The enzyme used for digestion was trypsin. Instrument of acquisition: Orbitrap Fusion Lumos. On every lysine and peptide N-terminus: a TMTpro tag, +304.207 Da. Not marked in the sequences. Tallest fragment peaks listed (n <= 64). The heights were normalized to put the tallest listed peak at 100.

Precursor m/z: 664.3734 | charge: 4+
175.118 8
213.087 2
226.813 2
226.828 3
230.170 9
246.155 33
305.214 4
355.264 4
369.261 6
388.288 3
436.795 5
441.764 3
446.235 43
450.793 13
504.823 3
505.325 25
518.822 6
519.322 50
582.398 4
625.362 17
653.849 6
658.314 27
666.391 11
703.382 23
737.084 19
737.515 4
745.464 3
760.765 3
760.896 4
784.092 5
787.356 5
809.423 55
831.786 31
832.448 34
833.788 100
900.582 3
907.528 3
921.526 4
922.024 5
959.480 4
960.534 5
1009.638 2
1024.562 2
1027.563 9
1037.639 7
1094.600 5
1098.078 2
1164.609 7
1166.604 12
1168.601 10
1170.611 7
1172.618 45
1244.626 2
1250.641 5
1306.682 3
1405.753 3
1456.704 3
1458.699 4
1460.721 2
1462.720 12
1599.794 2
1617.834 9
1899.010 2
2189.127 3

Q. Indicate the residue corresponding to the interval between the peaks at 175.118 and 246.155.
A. A gap of 71.037 fits alanine (A), residue mass 71.037.

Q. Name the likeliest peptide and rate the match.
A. KYHPDVSKEPDAEAR
Certainty: firm

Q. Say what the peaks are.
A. 175.118 y1; 246.155 y2; 446.235 y4; 658.314 y6; 787.356 y7; 1306.682 y9; 653.849 y9^2; 1405.753 y10; 703.382 y10^2; 760.896 y11^2; 1617.834 y12; 809.423 y12^2; 959.480 y14^2; 737.515 b1; 369.261 b1^2; 900.582 b2; 450.793 b2^2; 1037.639 b3; 519.322 b3^2; 625.362 b5^2; 666.391 b9^3; 737.084 b11^3; 760.765 b12^3; 1009.638 a3; 213.087 internal PD; 960.534 internal PDVSKE; 305.214 cleaved tag